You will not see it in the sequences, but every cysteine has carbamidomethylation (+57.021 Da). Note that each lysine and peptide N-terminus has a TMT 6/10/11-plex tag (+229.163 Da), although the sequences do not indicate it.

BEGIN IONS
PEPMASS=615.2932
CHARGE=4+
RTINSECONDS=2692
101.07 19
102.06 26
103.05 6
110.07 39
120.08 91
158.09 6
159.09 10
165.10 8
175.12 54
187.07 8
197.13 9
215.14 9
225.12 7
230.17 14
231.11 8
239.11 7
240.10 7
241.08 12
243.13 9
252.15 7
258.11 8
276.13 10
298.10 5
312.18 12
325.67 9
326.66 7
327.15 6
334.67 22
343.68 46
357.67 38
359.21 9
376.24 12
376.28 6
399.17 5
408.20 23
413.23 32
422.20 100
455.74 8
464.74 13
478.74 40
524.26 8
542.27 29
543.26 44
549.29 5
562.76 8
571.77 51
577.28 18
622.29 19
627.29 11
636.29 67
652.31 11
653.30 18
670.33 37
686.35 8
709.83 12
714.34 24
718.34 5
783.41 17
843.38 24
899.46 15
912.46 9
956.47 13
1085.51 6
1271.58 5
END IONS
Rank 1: EW(diox)HELEGEFQELQETHR (probable, 90%)
Modified residues: dioxidation on W2
Precursor mass error: +1.5 ppm
Backbone bonds with an ion: 16 of 16
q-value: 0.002
Organism: Mus musculus
Peaks accounted for:
imm Q: 101.07
imm E: 102.06
imm H: 110.07
imm F: 120.08
y1-17: 158.09
y1: 175.12
int(EG): 187.07
int(EL-28): 215.14
int(EL-18): 225.12
intact tag: 230.17
int(TH): 239.11
int(QE-18): 240.10
int(EL): 243.13
int(QE): 258.11
int(FQ): 276.13
y2: 312.18
y5-18^2: 326.66
y5-17^2: 327.15
b3^2: 357.67
b1: 359.21
y3: 413.23
b4^2: 422.20
b5^2: 478.74
y4-18: 524.26
y4: 542.27
b6^2: 543.26
a2: 549.29
b7-18^2: 562.76
b7^2: 571.77
b2: 577.28
b8-18^2: 627.29
b8^2: 636.29
y5-18: 652.31
y5-17: 653.30
y5: 670.33
a3: 686.35
b9^2: 709.83
b3: 714.34
y6: 783.41
b4: 843.38
y7: 912.46
b5: 956.47
b6: 1085.51
b8: 1271.58

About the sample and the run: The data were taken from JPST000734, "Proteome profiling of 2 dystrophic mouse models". The sample analysed here came from Mus musculus. Sample details: strain: C57BL/6 background; material: tibialis anterior muscle; health: mixed: healthy and Duchenne muscular dystrophy models; time: 16 weeks of age; multiplexed genotypes: wild type, mdx, mdx52 (3 mice each); fraction: IEF fraction 45. The digesting enzyme was trypsin. Instrument: Q Exactive; fragmentation: HCD.